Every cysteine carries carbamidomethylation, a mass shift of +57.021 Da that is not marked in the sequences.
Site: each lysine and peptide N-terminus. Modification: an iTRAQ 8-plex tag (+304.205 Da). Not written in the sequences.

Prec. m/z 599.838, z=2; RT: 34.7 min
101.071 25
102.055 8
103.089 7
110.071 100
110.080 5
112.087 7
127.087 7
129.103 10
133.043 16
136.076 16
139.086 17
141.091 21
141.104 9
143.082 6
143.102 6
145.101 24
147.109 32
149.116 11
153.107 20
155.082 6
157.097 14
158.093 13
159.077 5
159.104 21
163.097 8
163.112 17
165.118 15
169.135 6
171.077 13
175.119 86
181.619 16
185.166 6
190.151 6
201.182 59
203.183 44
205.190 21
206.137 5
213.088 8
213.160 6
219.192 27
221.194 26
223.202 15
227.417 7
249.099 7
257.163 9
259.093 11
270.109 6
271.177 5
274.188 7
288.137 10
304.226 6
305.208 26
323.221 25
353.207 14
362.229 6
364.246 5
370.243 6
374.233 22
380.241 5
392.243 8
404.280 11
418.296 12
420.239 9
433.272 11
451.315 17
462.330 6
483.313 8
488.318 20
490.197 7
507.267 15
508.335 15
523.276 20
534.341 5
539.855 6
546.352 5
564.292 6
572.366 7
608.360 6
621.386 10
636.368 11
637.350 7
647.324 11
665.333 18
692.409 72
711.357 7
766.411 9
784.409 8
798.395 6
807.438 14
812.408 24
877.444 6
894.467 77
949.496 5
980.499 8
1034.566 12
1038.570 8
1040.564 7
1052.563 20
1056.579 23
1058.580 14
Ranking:
* SDGTFLVR [0.99]
Modifications: only the fixed ones; Formula: C46[13C]7H87N14[15N]O16; Monoisotopic mass: 1197.6660 Da; Explained intensity: 20%; Bonds covered: 7 of 7; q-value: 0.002; Residues the ladder does not order: none
Matched peaks:
m/z 112.087: imm(R-NH3)
m/z 158.093: y1-NH3
m/z 175.119: y1
m/z 257.163: y2-NH3
m/z 274.188: y2
m/z 364.246: a1
m/z 370.243: y3-NH3
m/z 392.243: b1
m/z 507.267: b2
m/z 534.341: y4
m/z 564.292: b3
m/z 647.324: b4-H2O
m/z 665.333: b4
m/z 692.409: y6
m/z 784.409: a5
m/z 807.438: y7
m/z 812.408: b5

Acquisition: The sample was sourced from Capra hircus. Sample details: strain: Anhui white goat; material: ovary; itraq mix: prepubertal and pubertal ovaries. Digestion was done with trypsin. The spectra were recorded on Q Exactive HF.